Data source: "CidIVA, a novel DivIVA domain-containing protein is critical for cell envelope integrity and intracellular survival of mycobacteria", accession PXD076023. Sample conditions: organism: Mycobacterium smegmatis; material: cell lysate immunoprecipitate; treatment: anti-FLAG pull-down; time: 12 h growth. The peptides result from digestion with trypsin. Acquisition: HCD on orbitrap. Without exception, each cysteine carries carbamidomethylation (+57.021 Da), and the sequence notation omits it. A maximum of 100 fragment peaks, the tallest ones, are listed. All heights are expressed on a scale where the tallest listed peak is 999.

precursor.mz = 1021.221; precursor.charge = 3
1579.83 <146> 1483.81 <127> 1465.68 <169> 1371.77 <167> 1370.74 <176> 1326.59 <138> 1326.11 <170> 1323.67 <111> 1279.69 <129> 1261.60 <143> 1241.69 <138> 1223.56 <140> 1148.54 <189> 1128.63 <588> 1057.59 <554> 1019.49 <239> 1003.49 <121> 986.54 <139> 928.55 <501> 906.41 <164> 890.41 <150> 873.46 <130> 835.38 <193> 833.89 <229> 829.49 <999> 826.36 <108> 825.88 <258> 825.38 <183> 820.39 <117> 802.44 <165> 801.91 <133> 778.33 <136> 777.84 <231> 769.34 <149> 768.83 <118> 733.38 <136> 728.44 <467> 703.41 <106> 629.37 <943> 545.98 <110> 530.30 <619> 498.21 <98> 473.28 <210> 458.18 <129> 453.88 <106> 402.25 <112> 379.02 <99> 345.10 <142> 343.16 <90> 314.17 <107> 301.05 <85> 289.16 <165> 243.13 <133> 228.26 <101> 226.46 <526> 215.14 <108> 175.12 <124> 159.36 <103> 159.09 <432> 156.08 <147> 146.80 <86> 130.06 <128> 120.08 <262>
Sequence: YNSDLLEAIELGFLLELAEVTVVGALNR (99%)
Monoisotopic mass: 3060.6383 Da | Intensity explained: 51% | Bond coverage: 16 of 27 | Residues the ladder does not order: Y1-E7, L11-L15, E16-L17
Assigned peaks: {"175.12": "y1", "289.16": "y2", "402.25": "y3", "473.28": "y4", "530.30": "y5", "629.37": "y6", "728.44": "y7", "829.49": "y8", "928.55": "y9", "1057.59": "y10", "1128.63": "y11", "1370.74": "y13", "835.38": "b7", "906.41": "b8", "1019.49": "b9", "1148.54": "b10", "215.14": "int(LE-CO)", "243.13": "int(LE)", "314.17": "int(LEA)", "120.08": "imm(F)"}